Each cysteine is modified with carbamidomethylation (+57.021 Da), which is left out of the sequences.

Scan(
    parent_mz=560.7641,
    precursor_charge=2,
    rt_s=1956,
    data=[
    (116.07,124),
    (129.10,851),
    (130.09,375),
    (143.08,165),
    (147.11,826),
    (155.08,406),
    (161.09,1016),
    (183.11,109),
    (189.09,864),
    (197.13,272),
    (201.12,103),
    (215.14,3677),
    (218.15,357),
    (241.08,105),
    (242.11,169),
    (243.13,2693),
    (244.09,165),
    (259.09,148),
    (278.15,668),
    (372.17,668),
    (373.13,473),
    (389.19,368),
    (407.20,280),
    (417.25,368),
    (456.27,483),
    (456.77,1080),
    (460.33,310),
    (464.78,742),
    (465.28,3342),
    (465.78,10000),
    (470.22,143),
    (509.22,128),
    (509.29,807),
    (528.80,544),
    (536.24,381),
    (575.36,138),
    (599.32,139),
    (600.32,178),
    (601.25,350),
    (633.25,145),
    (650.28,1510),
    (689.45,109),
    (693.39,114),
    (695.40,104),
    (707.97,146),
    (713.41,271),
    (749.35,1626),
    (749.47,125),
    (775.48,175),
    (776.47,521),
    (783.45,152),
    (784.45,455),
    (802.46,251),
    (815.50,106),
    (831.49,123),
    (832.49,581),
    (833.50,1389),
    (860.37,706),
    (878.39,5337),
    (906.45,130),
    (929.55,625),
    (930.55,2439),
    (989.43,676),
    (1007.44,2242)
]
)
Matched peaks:
y1-H2O 129.10
y1-NH3 130.09
y1 147.11
a2 215.14
int. EE-H2O 241.08
b2 243.13
int. NE 244.09
int. EE 259.09
y2 278.15
b3 372.17
int. NEE 373.13
y3-H2O 389.19
y3 407.20
y4 536.24
y5-NH3 633.25
y5 650.28
y6 749.35
y7 878.39
y8-H2O 989.43
y8 1007.44
Sequence: LEEVNEEMK
Confidence: 0.99
PTMs: none | Elemental formula: C46H77N11O19S | Precursor error: +1.7 ppm | Matched intensity: 43% | Protein match: Ribosome-recycling factor, mitochondrial (MRRF, Q96E11) | Order taken from the database: none

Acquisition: Sample: Homo sapiens. Dissociation method: HCD.